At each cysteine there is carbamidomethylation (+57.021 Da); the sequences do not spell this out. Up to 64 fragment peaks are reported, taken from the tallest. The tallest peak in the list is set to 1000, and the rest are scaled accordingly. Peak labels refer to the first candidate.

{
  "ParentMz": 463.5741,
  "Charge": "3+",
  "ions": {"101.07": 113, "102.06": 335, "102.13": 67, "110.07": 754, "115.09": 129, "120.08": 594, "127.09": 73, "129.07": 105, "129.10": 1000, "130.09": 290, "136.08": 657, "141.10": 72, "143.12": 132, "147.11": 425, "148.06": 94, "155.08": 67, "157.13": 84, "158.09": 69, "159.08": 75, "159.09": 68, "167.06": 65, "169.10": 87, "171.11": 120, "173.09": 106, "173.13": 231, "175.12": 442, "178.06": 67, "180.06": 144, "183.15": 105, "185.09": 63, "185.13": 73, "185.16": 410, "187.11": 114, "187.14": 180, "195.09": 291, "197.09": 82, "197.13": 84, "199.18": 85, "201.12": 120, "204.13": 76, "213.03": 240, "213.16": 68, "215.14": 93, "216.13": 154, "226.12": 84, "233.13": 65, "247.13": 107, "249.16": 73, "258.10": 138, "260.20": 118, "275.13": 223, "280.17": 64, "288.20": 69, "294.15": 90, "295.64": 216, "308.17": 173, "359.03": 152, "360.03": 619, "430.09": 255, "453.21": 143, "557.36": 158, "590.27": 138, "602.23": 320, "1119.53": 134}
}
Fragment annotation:
102.06 → immonium E
110.07 → immonium H
136.08 → immonium Y
148.06 → y1
185.16 → a2
213.16 → b2
247.13 → y2
1119.53 → y9
Top candidate: VLGHVEEYSKVE (tentative); alternatively TVLSHASNGMMLK (doubtful)

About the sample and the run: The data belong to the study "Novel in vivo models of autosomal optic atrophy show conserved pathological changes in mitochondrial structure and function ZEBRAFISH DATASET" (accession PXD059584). Source organism: Danio rerio. Conditions of this sample: material: larval heads. The peptides result from digestion with trypsin. Measurements were performed with Q Exactive as the instrument. Charge deconvolution was applied to those fragments whose charge was readable.